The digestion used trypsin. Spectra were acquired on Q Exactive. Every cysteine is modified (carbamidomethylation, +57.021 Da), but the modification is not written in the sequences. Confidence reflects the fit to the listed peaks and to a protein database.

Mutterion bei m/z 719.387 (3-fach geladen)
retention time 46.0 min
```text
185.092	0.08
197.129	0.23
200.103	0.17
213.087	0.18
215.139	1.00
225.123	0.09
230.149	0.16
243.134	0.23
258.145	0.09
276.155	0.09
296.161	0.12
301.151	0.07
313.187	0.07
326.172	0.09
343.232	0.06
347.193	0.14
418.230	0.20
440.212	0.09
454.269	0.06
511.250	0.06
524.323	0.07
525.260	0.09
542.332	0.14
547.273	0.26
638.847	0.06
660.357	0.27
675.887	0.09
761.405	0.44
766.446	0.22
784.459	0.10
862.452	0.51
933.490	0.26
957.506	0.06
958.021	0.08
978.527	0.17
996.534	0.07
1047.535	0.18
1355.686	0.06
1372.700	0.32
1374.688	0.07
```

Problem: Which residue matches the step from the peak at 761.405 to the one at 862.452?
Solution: The interval measures 101.047 and matches threonine (T), residue mass 101.048.

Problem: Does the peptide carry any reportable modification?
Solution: No modification to report.

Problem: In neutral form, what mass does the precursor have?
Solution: In daltons, 2155.139, from (m/z − 1.00728) × 3.

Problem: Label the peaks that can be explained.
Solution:
| m/z | ion |
|---|---|
| 185.09 | int PD-CO |
| 200.10 | int AQ |
| 213.09 | int PD |
| 215.14 | a2 |
| 225.12 | b2-H2O |
| 230.15 | int TK |
| 243.13 | b2 |
| 258.15 | y2-H2O |
| 276.16 | y2 |
| 296.16 | b3-H2O |
| 301.15 | int AQT |
| 313.19 | int IAQ |
| 326.17 | int LPD |
| 343.23 | int TKL |
| 347.19 | y3 |
| 418.23 | y4 |
| 440.21 | int PDLN |
| 454.27 | int KLPD |
| 511.25 | int PDLNA |
| 547.27 | y5 |
| 638.85 | b12-H2O^2 |
| 660.36 | y6 |
| 761.41 | y7 |
| 766.45 | b7-H2O |
| 784.46 | b7 |
| 862.45 | y8 |
| 933.49 | y9 |
| 957.51 | y18^2 |
| 978.53 | b9-H2O |
| 996.53 | b9 |
| 1047.54 | y10 |
| 1372.70 | y13 |

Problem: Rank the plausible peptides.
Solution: EIAQTKLPDLNATTIEAAEK
Confidence: 99%
Competing matches: none found